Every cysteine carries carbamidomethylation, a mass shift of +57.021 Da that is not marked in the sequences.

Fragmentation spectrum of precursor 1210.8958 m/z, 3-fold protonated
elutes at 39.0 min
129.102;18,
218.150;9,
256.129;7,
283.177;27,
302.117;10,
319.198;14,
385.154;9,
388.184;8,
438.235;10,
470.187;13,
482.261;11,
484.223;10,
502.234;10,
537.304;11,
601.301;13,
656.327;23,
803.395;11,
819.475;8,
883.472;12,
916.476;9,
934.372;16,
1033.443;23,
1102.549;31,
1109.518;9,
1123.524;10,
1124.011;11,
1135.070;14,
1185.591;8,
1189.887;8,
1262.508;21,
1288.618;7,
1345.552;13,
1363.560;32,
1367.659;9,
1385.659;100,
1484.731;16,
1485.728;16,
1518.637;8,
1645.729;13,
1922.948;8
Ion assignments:
ion	m/z
y(1)-H2O	129.102
y(2)	218.150
b(3)-H2O	256.129
internal PGK	283.177
internal PGM[Oxidation]	302.117
y(3)	319.198
b(4)	388.184
internal PADGE	470.187
y(4)	482.261
internal PGM[Oxidation]TV	502.234
internal PGM[Oxidation]TVV	601.301
y(6)	656.327
y(7)	803.395
y(8)	916.476
b(8)	934.372
b(9)	1033.443
y(10)	1102.549
b(21)++	1123.524
b(11)	1262.508
y(12)	1288.618
b(12)-H2O	1345.552
b(12)	1363.560
y(13)-H2O	1367.659
y(13)	1385.659
y(14)	1484.731
y(14) iso1	1485.728
b(15)	1645.729
Likeliest peptide: SSVNMYDHVNDTPGKPGM[Oxidation]TVVPADGELFSSYTAK - very likely, 90%
Modifications: oxidation on M18
Formula: C157H240N40O55S2
Precursor mass error: +0.0 ppm
Intensity explained: 80%
Bond coverage: 16 of 33
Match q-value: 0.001
Observed mass: 3629.666 Da

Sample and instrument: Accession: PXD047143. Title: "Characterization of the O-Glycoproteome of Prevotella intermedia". The material is from Prevotella intermedia ATCC 25611 = DSM 20706. Sample details: strain: ATCC 25611. The proteins were cleaved with trypsin. The instrument was Orbitrap Fusion Lumos.